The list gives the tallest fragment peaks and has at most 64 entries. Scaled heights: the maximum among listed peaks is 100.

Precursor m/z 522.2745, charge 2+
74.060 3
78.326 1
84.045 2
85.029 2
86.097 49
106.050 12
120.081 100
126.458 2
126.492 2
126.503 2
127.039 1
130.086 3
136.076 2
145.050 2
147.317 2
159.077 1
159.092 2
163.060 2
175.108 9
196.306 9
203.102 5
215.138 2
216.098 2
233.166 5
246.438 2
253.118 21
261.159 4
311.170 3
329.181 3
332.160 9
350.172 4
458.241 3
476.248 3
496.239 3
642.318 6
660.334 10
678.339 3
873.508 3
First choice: TTFINTLFS
P(correct): 0.98
Chemical formula: C49H74N10O15
Theoretical neutral mass: 1042.5335 Da
Precursor mass error: +0.9 ppm
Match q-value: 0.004
Taxon: Sordaria macrospora
Specificity: one end was not made by the enzyme
Stretches of unproven order: I4-T6
Fragment matches: 74.060 -> a_1; 86.097 -> imm. L/I; 106.050 -> y_1; 120.081 -> imm. F; 175.108 -> a_2; 203.102 -> b_2; 215.138 -> int TL; 216.098 -> int NT; 233.166 -> int FI-CO; 253.118 -> y_2; 261.159 -> int FI; 311.170 -> int INT-H2O; 329.181 -> int INT; 332.160 -> b_3-H2O; 350.172 -> b_3; 476.248 -> int TFIN; 660.334 -> b_6-H2O; 678.339 -> b_6

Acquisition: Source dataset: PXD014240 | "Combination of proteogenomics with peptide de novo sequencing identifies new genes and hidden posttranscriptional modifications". Organism(s): Sordaria macrospora. Conditions of this sample: strain: R19027 (wild type); genotype: wild type; genome: PRJNA391581; material: mycelium; time: 7 days; medium: BMM liquid medium; method: trypsin digestion, pH 8. Digestion enzyme: trypsin.